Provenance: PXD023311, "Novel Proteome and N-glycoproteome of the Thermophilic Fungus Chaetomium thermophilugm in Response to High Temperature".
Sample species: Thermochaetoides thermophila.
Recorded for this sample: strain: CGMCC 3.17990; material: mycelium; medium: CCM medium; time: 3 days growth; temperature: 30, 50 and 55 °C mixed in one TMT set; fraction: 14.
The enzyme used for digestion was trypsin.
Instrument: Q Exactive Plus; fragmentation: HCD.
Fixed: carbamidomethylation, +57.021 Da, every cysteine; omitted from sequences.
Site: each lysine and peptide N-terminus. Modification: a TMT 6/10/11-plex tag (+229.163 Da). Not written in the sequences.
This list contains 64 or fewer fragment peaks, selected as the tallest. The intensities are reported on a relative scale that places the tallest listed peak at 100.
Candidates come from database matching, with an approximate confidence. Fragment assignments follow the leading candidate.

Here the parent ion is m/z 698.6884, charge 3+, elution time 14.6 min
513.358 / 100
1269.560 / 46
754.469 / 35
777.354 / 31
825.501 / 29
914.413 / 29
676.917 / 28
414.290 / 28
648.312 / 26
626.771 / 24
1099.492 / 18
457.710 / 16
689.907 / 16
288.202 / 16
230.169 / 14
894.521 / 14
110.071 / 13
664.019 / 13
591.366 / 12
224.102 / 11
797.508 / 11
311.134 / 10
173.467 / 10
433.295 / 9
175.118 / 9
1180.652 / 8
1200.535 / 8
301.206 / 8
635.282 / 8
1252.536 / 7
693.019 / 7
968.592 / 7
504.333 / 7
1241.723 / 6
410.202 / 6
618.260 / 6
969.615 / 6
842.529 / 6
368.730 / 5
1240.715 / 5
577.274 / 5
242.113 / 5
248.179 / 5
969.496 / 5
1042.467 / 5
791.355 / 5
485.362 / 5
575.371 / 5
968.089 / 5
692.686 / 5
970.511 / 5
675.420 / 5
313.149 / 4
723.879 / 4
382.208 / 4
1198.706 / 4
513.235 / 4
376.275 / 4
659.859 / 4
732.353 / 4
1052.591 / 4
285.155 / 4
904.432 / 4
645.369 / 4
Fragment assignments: Imm-H 110.071, y1 175.118, int(PSG-H2O) 224.102, tag ion 230.169, int(PSG) 242.113, y2 288.202, b1 301.206, int(PSGA) 313.149, b2 414.290, y7²⁺ 457.710, a3 485.362, b3 513.358, y4 577.274, y11-NH3²⁺ 626.771, y11²⁺ 635.282, y5 648.312, prec-H2O³⁺ 692.686, prec-NH3³⁺ 693.019, b13²⁺ 723.879, b6 754.469, y6 777.354, y15²⁺ 791.355, a7 797.508, b7 825.501, b8 894.521, y7 914.413, y8 1042.467, b10 1052.591, y9 1099.492, b11 1180.652, y10 1200.535, y11-NH3 1252.536, y11 1269.560
Interpretation: AIVPSGAS[-18.0106]TGQHEACELR
Certainty: strong
Modified residues: dehydration on S8
Calculated mass: 2093.0527 Da
Explained intensity: 72%
Backbone bonds with an ion: 14 of 17
Protein: Enolase (CTHT_0067300, G0SGR6)
Position in protein: 33-50
Organism: Chaetomium thermophilum
Measured neutral mass: 2093.043 Da
Stretches of unproven order: P4-G6, C15-E16